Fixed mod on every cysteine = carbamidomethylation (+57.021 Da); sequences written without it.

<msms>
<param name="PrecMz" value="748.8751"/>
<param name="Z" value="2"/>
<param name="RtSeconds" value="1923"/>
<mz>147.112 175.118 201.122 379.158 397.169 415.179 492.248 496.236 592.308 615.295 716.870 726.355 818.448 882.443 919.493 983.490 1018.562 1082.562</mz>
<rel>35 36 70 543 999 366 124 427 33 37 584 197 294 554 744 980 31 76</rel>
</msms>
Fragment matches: y1 = 147.112; y5 = 726.355; y7 = 882.443; y8 = 983.490; y8^2 = 492.248; y9 = 1082.562; y10^2 = 592.308; b4 = 415.179; b6 = 615.295; y7-64 = 818.448; y8-64 = 919.493; y9-64 = 1018.562; b4-18 = 397.169; b5-18 = 496.236; precursor-64^2 = 716.870; int. TV = 201.122
Suggested sequence: [Gln->pyro-Glu]-QTTTVTGVEM[Oxidation]FRK (99%)
Elemental formula: C64H105N17O22S
Calculated monoisotopic mass: 1495.7341 Da
Precursor mass error: +1.0 ppm
Intensity explained: 91%
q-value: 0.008
Neutral mass: 1495.736 Da

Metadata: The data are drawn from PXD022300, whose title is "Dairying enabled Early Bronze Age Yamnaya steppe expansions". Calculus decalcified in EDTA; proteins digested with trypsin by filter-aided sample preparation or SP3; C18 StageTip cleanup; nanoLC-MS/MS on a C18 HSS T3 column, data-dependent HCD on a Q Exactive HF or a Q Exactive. Recorded for this sample: organism: Homo sapiens; material: dental calculus (ancient). Digestion protease: trypsin. Spectra were acquired on Q Exactive HF.